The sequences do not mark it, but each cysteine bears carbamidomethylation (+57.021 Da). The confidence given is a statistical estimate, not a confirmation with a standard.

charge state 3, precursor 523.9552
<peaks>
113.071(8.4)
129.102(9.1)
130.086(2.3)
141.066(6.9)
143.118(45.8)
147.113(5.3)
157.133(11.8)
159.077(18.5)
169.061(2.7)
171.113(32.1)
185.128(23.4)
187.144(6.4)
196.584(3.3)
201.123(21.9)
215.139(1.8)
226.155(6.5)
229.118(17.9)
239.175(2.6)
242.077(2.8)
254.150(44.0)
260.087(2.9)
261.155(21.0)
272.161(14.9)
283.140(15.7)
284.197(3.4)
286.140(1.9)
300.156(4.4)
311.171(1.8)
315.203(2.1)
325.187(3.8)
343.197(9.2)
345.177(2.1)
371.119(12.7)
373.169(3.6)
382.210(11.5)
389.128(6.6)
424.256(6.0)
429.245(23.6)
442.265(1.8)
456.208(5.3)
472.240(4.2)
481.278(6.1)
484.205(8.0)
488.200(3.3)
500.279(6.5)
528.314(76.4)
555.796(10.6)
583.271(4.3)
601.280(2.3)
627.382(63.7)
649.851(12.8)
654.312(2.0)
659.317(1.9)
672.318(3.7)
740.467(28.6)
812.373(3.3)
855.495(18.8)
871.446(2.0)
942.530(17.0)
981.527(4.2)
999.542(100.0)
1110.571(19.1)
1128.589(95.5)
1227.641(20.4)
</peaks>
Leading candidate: GTIAVEGSDLVVN(-17.03)GKK (favoured, 65%) / another sequence or form (outside chance, 35%)
Ion assignments:
<peaks>
113.071(8.4) "unknown"
129.102(9.1) "y1-H2O"
130.086(2.3) "y1-NH3"
141.066(6.9) "b2-H2O"
143.118(45.8) "AV-CO internal"
147.113(5.3) "y1"
157.133(11.8) "IA-CO internal"
159.077(18.5) "b2"
169.061(2.7) "unknown"
171.113(32.1) "AV internal"
185.128(23.4) "IA internal"
187.144(6.4) "TI-CO internal"
196.584(3.3) "unknown"
201.123(21.9) "VE-CO internal"
215.139(1.8) "TI internal"
226.155(6.5) "unknown"
229.118(17.9) "VE internal"
239.175(2.6) "unknown"
242.077(2.8) "GSD-H2O internal"
254.150(44.0) "b3-H2O"
260.087(2.9) "GSD internal"
261.155(21.0) "unknown"
272.161(14.9) "b3"
283.140(15.7) "N(-17.03)GK internal"
284.197(3.4) "IAV internal"
286.140(1.9) "VEG internal"
300.156(4.4) "AVE internal"
311.171(1.8) "unknown"
315.203(2.1) "y3-NH3"
325.187(3.8) "b4-H2O"
343.197(9.2) "b4"
345.177(2.1) "unknown"
371.119(12.7) "unknown"
373.169(3.6) "VEGS internal"
382.210(11.5) "VN(-17.03)GK internal"
389.128(6.6) "EGSD internal"
424.256(6.0) "b5-H2O"
429.245(23.6) "y4"
442.265(1.8) "b5"
456.208(5.3) "unknown"
472.240(4.2) "unknown"
481.278(6.1) "unknown"
484.205(8.0) "unknown"
488.200(3.3) "unknown"
500.279(6.5) "y10++"
528.314(76.4) "y5"
555.796(10.6) "y11-H2O++"
583.271(4.3) "unknown"
601.280(2.3) "unknown"
627.382(63.7) "y6"
649.851(12.8) "y13++"
654.312(2.0) "unknown"
659.317(1.9) "unknown"
672.318(3.7) "unknown"
740.467(28.6) "y7"
812.373(3.3) "b9-H2O"
855.495(18.8) "y8"
871.446(2.0) "unknown"
942.530(17.0) "y9"
981.527(4.2) "y10-H2O"
999.542(100.0) "y10"
1110.571(19.1) "y11-H2O"
1128.589(95.5) "y11"
1227.641(20.4) "unknown"
</peaks>

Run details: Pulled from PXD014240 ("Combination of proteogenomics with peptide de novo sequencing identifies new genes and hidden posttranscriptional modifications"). Taxon: Sordaria macrospora. Experimental condition: strain: R19027 (wild type); genotype: wild type; genome: PRJNA391581; material: mycelium; time: 7 days; medium: BMM liquid medium; method: trypsin digestion, pH 8. Proteins were subjected to digestion with trypsin.